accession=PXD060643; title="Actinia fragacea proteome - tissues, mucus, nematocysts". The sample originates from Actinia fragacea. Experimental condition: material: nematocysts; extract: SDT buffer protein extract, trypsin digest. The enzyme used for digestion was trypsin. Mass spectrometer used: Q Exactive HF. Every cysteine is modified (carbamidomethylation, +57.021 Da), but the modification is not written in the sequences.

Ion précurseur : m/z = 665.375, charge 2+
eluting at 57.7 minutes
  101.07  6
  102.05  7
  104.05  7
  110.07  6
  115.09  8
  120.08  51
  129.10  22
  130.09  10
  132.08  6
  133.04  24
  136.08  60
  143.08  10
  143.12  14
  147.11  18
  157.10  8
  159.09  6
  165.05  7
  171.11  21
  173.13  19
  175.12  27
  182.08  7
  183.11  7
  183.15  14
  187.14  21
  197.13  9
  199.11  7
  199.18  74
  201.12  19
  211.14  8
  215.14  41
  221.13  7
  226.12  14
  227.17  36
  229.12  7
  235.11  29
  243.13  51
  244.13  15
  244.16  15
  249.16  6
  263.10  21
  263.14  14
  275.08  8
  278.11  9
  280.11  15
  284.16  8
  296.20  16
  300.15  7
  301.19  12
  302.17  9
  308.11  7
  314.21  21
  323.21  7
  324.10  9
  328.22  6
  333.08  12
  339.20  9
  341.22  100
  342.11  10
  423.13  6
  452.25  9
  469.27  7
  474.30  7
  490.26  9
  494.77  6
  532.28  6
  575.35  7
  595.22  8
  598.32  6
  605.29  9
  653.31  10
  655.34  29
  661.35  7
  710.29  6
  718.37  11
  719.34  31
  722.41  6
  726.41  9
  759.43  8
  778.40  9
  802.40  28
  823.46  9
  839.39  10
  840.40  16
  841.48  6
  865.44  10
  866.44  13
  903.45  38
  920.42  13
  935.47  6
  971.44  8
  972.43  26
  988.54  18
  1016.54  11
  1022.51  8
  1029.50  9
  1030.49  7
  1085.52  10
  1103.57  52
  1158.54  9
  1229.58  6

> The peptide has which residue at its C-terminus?
The residue is lysine (K).

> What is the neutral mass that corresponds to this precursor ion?
Using (m/z − 1.00728) × 2, the mass is 1328.735 Da.

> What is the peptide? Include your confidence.
  LLSLTFGEQPPK | 0.99

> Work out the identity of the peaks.
101.07	immonium Q
102.05	immonium E
120.08	immonium F
129.10	y1-H2O
130.09	y1-NH3
147.11	y1
199.18	a2
227.17	b2
244.16	y2
284.16	int. SLT-H2O
296.20	b3-H2O
302.17	int. SLT
314.21	b3
323.21	y3-H2O
341.22	y3
452.25	y4-NH3
469.27	y4
598.32	y5
655.34	y6
802.40	y7
903.45	y8
1016.54	y9
1103.57	y10

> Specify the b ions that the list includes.
b2 and b3.

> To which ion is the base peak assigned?
The annotation at m/z 341.22 is y3, which stands for the last 3 residues (PPK), charge 1+.

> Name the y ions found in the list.
y1, y2, y3, y4, y5, y6, y7, y8, y9 and y10.

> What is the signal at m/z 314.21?
The peak at m/z 314.21 is the ion b3, which here means the first 3 residues (LLS), charge 1+.